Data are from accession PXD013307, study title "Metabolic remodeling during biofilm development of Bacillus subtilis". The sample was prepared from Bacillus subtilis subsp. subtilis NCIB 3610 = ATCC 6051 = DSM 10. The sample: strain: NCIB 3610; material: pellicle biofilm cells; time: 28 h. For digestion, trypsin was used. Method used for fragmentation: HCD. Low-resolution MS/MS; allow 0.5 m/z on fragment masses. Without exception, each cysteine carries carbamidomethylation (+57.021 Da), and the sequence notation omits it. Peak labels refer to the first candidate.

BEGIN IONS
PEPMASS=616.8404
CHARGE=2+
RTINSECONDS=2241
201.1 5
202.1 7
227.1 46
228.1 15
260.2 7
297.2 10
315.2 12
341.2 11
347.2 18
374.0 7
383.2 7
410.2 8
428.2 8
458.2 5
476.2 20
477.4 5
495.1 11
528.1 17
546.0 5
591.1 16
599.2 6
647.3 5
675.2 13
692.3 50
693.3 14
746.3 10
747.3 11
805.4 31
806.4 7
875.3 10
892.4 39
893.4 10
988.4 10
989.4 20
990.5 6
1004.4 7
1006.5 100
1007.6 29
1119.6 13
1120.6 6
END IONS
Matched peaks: 227.1 [b2], 260.2 [y2], 341.2 [b3], 347.2 [y3], 410.2 [b4-H2O], 428.2 [b4], 458.2 [y4-H2O], 476.2 [y4], 477.4 [y4 isotope], 591.1 [y5], 675.2 [y6-NH3], 692.3 [y6], 693.3 [y6 isotope], 805.4 [y7], 806.4 [y7 isotope], 875.3 [y8-NH3], 892.4 [y8], 893.4 [y8 isotope], 988.4 [y9-H2O], 989.4 [y9-NH3], 990.5 [y9-NH3 isotope], 1006.5 [y9], 1007.6 [y9 isotope], 1119.6 [y10], 1120.6 [y10 isotope]
Top candidate: LLNSLTDESLK, very high
PTMs: none | Formula: C53H93N13O20 | Calculated monoisotopic mass: 1231.6660 Da | Error: +0.2 ppm | Explained intensity: 79% | Cleavages seen: 9 of 10 | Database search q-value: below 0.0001 | Species: Bacillus subtilis | Neutral mass: 1231.666 Da